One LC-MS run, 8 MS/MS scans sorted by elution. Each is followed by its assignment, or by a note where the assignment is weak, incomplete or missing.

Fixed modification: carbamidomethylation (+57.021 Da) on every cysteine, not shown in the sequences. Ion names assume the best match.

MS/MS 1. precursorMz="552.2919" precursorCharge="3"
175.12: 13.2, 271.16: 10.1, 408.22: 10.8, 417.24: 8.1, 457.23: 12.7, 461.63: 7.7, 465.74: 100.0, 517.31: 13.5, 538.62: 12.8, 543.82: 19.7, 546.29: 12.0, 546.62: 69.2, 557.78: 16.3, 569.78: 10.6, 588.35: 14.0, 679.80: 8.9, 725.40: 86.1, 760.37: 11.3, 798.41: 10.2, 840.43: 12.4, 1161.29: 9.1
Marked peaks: 175.12 y1 | 271.16 b4(2+) | 408.22 b6(2+) | 457.23 b7-NH3(2+) | 465.74 b7(2+) | 517.31 y5 | 546.29 p-H2O(3+) | 546.62 p-NH3(3+) | 557.78 y10(2+) | 569.78 b9(2+) | 588.35 y6 | 725.40 y7 | 798.41 b6-NH3 | 840.43 y8
First choice: RRVEHHDHAVVSGR (fairly confident)
Mods: none | Precursor neutral mass: 1653.854 Da | Residues the ladder does not order: R1-E4, V10-G13

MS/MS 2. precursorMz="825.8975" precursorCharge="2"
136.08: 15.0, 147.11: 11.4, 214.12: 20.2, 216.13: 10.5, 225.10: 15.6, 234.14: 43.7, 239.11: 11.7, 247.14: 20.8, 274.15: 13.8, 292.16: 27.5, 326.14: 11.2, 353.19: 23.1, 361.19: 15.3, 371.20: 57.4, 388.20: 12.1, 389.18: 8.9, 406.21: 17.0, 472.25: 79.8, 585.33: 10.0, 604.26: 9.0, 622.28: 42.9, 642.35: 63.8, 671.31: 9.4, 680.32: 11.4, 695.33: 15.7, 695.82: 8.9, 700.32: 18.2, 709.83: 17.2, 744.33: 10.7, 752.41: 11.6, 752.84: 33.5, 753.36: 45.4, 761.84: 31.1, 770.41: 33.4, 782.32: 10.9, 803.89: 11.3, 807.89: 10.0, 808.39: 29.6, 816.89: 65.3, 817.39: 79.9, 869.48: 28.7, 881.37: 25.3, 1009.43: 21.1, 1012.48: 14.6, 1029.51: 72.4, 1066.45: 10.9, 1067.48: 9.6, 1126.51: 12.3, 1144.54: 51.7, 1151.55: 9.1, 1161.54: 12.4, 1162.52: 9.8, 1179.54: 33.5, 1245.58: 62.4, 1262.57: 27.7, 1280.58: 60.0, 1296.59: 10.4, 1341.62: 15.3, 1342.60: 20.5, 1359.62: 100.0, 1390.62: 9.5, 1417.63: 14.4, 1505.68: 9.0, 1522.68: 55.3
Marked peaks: 136.08 imm Y | 147.11 y1 | 216.13 y2-H2O | 225.10 int. HS | 234.14 y2 | 239.11 int. TH | 274.15 b2-H2O | 292.16 b2 | 326.14 int. THS | 353.19 y3-H2O | 371.20 y3 | 388.20 b3-H2O | 389.18 b3-NH3 | 406.21 b3 | 472.25 y4 | 585.33 y5 | 604.26 b5-H2O | 622.28 b5 | 642.35 y6 | 671.31 y12-H2O(2+) | 680.32 y12(2+) | 700.32 b12-H2O(2+) | 744.33 b13-NH3(2+) | 752.84 b13(2+) | 761.84 y13(2+) | 770.41 y7 | 782.32 b6 | 816.89 p-H2O(2+) | 817.39 p-NH3(2+) | 869.48 y8 | 881.37 b7 | 1009.43 b8 | 1012.48 y9-NH3 | 1029.51 y9 | 1066.45 b9 | 1144.54 y10 | 1151.55 a10 | 1161.54 b10-H2O | 1162.52 b10-NH3 | 1179.54 b10 | 1245.58 y11 | 1262.57 b11-H2O | 1280.58 b11 | 1341.62 y12-H2O | 1342.60 y12-NH3 | 1359.62 y12 | 1417.63 b12 | 1505.68 y13-NH3 | 1522.68 y13
First choice: KYNTDCVQGLTHSK (confident)
Mods: only the fixed ones | Precursor neutral mass: 1649.780 Da | Residues the ladder does not order: none

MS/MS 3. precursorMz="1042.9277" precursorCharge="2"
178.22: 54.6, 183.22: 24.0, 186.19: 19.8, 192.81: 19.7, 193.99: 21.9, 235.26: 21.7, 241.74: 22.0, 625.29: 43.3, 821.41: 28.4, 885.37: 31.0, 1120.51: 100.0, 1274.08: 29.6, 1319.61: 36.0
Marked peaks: 625.29 y5 | 821.41 y7 | 1120.51 y10
First choice: GSGSGGSGSDSEPDSPVFEDSK (tentative)
Precursor neutral mass: 2083.841 Da

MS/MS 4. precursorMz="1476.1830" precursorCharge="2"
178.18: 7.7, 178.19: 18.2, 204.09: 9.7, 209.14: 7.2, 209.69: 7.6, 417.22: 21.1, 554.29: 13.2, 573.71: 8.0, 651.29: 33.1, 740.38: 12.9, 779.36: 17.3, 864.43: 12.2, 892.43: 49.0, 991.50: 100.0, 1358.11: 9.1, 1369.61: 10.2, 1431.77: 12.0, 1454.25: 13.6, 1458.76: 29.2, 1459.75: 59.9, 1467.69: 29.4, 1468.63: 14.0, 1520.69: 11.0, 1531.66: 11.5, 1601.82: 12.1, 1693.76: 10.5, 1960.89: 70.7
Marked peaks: 209.14 a2 | 417.22 y4 | 554.29 y5 | 651.29 b6 | 740.38 y7 | 779.36 b7 | 864.43 a8 | 892.43 b8 | 991.50 b9 | 1358.11 y26(2+) | 1467.69 p-NH3(2+) | 1960.89 y19
First choice: HVNGQDQIVPGLYACGEAACASVHGANR (fairly confident)
Mods: only the fixed ones | Precursor neutral mass: 2950.351 Da | Residues the ladder does not order: H1-V2, N3-D6, P10-A21, S22-V23, G25-R28

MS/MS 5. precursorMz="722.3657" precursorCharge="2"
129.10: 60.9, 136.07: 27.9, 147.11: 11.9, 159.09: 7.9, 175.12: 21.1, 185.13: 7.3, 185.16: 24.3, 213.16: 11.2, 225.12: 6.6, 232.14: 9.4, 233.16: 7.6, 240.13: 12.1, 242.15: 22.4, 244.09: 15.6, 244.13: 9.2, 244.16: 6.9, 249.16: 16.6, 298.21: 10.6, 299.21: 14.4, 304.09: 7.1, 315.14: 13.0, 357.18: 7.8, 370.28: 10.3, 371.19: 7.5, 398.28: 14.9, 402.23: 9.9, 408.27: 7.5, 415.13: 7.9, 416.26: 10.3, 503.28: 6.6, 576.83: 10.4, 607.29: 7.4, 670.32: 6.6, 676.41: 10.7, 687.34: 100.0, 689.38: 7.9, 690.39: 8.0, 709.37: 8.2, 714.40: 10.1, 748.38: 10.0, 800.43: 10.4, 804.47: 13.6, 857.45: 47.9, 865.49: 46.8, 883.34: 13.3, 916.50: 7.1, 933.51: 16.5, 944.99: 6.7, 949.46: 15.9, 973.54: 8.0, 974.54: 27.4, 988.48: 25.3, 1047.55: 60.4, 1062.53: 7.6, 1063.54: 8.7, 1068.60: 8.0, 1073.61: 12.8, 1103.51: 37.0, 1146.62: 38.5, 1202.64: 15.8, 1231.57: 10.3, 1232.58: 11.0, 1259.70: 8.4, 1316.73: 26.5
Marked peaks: 175.12 y1 | 185.16 a2 | 213.16 b2 | 232.14 y2 | 304.09 int. DMG | 357.18 int. LQD | 607.29 y12-H2O(2+) | 670.32 y7-NH3 | 687.34 y7 | 800.43 y8 | 857.45 y9 | 988.48 y10 | 1103.51 y11 | 1231.57 y12 | 1232.58 y12 13C
First choice: VLQDMGLPTGAEGR (confident)
Mods: none | Precursor neutral mass: 1442.717 Da | Residues the ladder does not order: V1-L2, P8-E12

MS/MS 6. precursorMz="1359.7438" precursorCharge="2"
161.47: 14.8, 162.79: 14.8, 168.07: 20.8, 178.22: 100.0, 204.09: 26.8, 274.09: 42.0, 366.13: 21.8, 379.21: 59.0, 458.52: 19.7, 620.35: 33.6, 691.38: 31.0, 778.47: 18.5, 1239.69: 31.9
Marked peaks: 379.21 b3 | 620.35 b5 | 691.38 b6
First choice: LQHIQAPLSWELVRPHIYGYAVK (tentative)
Precursor neutral mass: 2717.473 Da

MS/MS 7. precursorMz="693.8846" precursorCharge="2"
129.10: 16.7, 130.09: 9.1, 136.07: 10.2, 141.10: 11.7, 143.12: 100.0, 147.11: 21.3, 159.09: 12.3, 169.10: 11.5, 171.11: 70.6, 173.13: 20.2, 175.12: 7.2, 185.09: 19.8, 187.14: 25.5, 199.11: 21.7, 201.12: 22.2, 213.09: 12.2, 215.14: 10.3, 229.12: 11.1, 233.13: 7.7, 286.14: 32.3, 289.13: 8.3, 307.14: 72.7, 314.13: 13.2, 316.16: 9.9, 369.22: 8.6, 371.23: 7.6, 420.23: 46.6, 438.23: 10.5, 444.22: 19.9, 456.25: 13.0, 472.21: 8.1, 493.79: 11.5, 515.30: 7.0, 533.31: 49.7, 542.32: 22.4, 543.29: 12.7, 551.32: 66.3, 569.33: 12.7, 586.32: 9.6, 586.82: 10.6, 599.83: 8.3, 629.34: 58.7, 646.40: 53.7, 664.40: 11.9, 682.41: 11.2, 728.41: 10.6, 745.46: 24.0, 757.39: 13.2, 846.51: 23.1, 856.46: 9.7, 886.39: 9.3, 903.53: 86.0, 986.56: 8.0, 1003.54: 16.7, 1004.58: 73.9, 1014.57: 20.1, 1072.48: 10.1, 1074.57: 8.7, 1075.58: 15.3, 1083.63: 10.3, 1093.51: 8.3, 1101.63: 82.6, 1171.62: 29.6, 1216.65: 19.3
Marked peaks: 129.10 y1-H2O | 130.09 y1-NH3 | 143.12 a2 | 147.11 y1 | 171.11 b2 | 173.13 int. TV-CO | 185.09 int. DP-CO | 199.11 int. PT | 201.12 int. TV | 213.09 int. DP | 229.12 int. LD | 286.14 b3 | 289.13 y2-H2O | 307.14 y2 | 314.13 int. DPT | 371.23 int. GTVI | 420.23 y3 | 456.25 int. PTGTV | 493.79 y9-H2O(2+) | 515.30 y4-H2O | 533.31 y4 | 542.32 y10-H2O(2+) | 551.32 y10(2+) | 569.33 int. PTGTVI | 599.83 y11-H2O(2+) | 646.40 y5 | 745.46 y6 | 846.51 y7 | 903.53 y8 | 986.56 y9-H2O | 1004.58 y9 | 1083.63 y10-H2O | 1101.63 y10 | 1216.65 y11
First choice: GLDPTGTVILLCK (confident)
Mods: only the fixed ones | Precursor neutral mass: 1385.755 Da | Residues the ladder does not order: G1-L2

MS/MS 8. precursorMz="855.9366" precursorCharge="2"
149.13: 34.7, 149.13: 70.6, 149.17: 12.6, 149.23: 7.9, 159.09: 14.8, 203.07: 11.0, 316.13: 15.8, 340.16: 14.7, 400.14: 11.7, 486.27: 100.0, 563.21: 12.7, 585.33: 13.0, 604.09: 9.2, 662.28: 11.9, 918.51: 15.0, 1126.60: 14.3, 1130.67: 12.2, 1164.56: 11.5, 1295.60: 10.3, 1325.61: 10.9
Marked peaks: 203.07 b2 | 340.16 int. PNQ | 400.14 b4-H2O | 486.27 y4 | 563.21 b5-H2O | 585.33 y5 | 662.28 b6-H2O | 918.51 y8 | 1130.67 y10
First choice: SDQSYVISFVVPNQK (fairly confident)
Mods: none | Precursor neutral mass: 1709.859 Da | Residues the ladder does not order: S1-D2, Q3-Y5, V6-I7, S8-V10, P12-K15

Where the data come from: Sample source (organism): Homo sapiens. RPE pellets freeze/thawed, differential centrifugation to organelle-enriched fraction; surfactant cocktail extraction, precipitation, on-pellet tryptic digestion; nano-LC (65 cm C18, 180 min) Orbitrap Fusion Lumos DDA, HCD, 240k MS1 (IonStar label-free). Cleaved with trypsin. Acquisition instrument: Orbitrap Fusion Lumos.